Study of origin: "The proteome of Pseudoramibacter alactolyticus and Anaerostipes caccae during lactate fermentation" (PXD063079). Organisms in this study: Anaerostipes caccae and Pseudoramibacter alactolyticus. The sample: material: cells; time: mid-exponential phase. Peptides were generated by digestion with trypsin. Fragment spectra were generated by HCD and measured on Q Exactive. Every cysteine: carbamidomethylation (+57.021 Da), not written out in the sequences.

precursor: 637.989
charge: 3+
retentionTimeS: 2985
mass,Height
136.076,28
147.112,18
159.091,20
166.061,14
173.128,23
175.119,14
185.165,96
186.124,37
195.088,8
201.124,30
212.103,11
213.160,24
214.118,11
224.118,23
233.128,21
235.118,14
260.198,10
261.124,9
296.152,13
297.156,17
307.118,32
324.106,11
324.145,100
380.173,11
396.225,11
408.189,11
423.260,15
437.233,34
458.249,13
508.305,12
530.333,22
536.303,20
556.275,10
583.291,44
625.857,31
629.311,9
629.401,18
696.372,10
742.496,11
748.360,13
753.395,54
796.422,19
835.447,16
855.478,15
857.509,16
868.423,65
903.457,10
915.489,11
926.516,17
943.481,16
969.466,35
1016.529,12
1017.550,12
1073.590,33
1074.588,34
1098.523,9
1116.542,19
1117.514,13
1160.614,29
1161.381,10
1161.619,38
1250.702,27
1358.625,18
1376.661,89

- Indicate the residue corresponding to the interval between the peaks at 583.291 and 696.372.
  The residue matching the gap of 113.081 is leucine or isoleucine (L/I), residue mass 113.084.

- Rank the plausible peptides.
  VIWHPYFTN[Deamidated]GICYLK, probability 99%

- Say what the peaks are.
  147.112 → y1 +K
260.198 → y2 +L
423.260 → y3 +Y
583.291 → y4 +C
696.372 → y5 +I
753.395 → y6 +G
868.423 → y7 +N[Deamidated]
969.466 → y8 +T
1116.542 → y9 +F
1376.661 → y11 +PY
213.160 → b2 +VI
536.303 → b4 +WH
796.422 → b6 +PY
943.481 → b7 +F
1098.523 → y9-H2O
1358.625 → y11-H2O
748.360 → y12-H2O²⁺
185.165 → a2
508.305 → a4
915.489 → a7
233.128 → PY-CO internal
235.118 → HP internal
261.124 → PY internal
296.152 → WH-CO internal
324.145 → WH internal
408.189 → PYF internal
136.076 → imm. Y
159.091 → imm. W

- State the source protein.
  Peptidase M16 inactive domain protein (ANACAC_02690, B0MGH7, Anaerostipes caccae), residues 541 to 555.

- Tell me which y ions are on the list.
  y1, y2, y3, y4, y5, y6, y7, y8, y9 and y11.